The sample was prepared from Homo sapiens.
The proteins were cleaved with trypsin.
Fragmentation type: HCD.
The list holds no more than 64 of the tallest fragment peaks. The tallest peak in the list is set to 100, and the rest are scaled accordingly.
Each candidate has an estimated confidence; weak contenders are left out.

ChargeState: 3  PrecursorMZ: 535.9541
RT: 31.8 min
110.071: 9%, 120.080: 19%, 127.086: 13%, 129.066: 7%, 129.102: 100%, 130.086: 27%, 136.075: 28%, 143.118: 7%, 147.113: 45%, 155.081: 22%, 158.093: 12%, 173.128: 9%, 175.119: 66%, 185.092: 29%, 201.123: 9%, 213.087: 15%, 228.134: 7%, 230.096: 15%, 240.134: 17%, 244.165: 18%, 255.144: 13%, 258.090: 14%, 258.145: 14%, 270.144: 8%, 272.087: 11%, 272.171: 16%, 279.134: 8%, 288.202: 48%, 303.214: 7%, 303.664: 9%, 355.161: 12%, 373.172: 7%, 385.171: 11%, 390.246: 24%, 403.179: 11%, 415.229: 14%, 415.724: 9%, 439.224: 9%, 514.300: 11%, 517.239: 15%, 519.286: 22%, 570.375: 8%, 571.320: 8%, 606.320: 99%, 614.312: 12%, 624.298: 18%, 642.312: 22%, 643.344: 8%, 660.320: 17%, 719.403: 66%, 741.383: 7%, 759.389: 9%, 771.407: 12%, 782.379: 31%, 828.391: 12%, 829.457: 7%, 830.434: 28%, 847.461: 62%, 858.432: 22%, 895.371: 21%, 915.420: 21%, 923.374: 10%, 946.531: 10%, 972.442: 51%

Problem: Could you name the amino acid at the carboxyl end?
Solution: Residue: arginine (R).

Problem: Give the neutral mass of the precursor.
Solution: By the relation M = (m/z − 1.00728) × 3, M is 1604.840 Da.

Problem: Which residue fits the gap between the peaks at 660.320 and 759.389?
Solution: gap=99.069; residue=valine (V); residue mass=99.068

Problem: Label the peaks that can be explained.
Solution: [(158.093, "y1-NH3"), (173.128, "int SL-CO"), (175.119, "y1"), (201.123, "int SL"), (228.134, "int VQ"), (240.134, "b2-H2O"), (258.145, "b2"), (303.214, "y2"), (303.664, "y5²⁺"), (355.161, "b3-H2O"), (373.172, "b3"), (390.246, "y3"), (403.179, "int DSSL"), (415.229, "y7-H2O²⁺"), (415.724, "y7-NH3²⁺"), (519.286, "y4"), (606.320, "y5"), (642.312, "b6-H2O"), (660.320, "b6"), (719.403, "y6"), (741.383, "b7-H2O"), (759.389, "b7"), (829.457, "y7-H2O"), (830.434, "y7-NH3"), (847.461, "y7"), (946.531, "y8")]

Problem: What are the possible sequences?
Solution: EKDSSLVQLSESKR
Confidence in the match: 99%

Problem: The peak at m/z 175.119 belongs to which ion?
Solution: The peak at m/z 175.119 comes from y1, that is, the last residue (R), charge 1+.

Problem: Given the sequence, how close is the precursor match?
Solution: Against the calculated m/z of 535.9529, the error is +2.2 ppm.

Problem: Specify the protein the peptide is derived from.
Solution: Calcium-binding and coiled-coil domain-containing protein 1 (CALCOCO1, Q9P1Z2), residues 457 to 470.